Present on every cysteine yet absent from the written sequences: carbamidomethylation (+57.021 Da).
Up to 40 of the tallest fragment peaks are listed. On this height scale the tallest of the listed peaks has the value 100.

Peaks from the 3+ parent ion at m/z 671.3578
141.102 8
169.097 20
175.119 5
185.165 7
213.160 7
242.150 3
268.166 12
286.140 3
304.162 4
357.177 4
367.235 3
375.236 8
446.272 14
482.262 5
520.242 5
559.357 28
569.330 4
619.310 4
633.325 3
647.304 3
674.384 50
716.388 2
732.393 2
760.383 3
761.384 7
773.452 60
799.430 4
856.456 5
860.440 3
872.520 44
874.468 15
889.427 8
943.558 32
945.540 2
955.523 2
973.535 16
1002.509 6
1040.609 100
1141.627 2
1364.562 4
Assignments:
y1 +R	175.12
y2 +E	304.16
y5 +EVD	647.30
y6 +L	760.38
y7 +E	889.43
y8 +L	1002.51
b3 +GEV	286.14
Best candidate: GEVLLDGVNILELEVDER
Confidence: fairly high
Mass error: +2.1 ppm
Bonds covered: 7 of 17
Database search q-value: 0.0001
Measured neutral mass: 2011.052 Da
Order not fixed by the main ion series: G1-V3, L4-I10, E14-D16
Probably mixed in: VILQDFTGVPAVVDLASLR [z=3] - b2 213.16, y3 375.24, y4 446.27, y5 559.36, b5 569.33, y6 674.38, y7 773.45, y8 872.52, b8 874.47, y9 943.56, b9 973.54, y10 1040.61, b11 1141.63

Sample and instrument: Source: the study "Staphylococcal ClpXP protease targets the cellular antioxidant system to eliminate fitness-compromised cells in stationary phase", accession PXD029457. The sample is from Staphylococcus aureus. Digestion enzyme: trypsin. Mass spectrometer used: Orbitrap Fusion Lumos.